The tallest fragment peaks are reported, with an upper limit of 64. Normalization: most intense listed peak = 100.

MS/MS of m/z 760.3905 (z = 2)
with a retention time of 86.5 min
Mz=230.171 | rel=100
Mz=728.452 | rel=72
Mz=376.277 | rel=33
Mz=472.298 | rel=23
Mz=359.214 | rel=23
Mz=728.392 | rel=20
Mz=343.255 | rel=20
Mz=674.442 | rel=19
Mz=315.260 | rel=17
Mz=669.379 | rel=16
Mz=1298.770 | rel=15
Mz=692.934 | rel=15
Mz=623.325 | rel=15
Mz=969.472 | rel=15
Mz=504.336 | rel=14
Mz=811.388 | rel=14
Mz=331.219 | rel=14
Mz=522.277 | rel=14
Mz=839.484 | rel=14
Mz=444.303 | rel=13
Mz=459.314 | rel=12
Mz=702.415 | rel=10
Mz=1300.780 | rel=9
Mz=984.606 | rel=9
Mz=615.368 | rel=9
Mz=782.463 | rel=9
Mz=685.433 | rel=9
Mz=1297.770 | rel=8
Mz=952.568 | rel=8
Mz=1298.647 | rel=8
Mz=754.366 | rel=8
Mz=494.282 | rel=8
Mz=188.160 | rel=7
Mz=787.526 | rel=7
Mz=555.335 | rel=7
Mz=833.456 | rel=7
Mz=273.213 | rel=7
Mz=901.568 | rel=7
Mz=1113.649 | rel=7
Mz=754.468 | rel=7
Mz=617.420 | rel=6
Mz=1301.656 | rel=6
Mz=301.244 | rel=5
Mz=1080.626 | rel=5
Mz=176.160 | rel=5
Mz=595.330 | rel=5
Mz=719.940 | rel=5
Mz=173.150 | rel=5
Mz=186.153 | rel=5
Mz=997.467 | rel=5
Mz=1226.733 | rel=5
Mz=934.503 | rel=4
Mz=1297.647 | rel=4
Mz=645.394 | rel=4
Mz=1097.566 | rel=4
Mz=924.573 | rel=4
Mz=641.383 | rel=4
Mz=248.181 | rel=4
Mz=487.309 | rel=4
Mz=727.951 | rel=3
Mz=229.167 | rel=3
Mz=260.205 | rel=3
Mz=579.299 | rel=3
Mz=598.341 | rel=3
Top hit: (tmt)-EYTMGWM(ox)K(tmt)
Estimated probability: 0.99
Modified residues: a TMT 6/10/11-plex tag on the N-terminus, oxidation on M7 and a TMT 6/10/11-plex tag on K8
Molecular formula: C63[13C]8H108N12[15N]2O18S2
Precursor error: +3.2 ppm
Matched intensity: 42%
Cleavages seen: 7 of 7
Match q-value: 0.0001
Protein: NAD-dependent protein deacetylase sirtuin-2 (Sirt2, Q8VDQ8)
Position in protein: 203-210
Protein's organism: Mus musculus
Observed mass: 1518.766 Da
Order not fixed by the main ion series: none
Explained peaks:
230.17 → tag ion
331.22 → a_1
359.21 → b_1
376.28 → y_1
459.31 → y_2-CH4SO
494.28 → a_2
522.28 → b_2
595.33 → a_3
623.33 → b_3
645.39 → y_3-CH4SO
702.42 → y_4-CH4SO
728.39 → precursor-CH4SO^2+
754.37 → b_4
811.39 → b_5
833.46 → y_5-CH4SO
934.50 → y_6-CH4SO
969.47 → a_6
997.47 → b_6
1097.57 → y_7-CH4SO

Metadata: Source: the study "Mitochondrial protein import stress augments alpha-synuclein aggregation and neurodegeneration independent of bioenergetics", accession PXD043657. The sample originates from Mus musculus. Recorded for this sample: material: spinal cord, Triton X-100 insoluble fraction; extract: 0.5% Triton X-100 insoluble fraction. Protease for the digest: trypsin. The measurements were made on Orbitrap Fusion Lumos.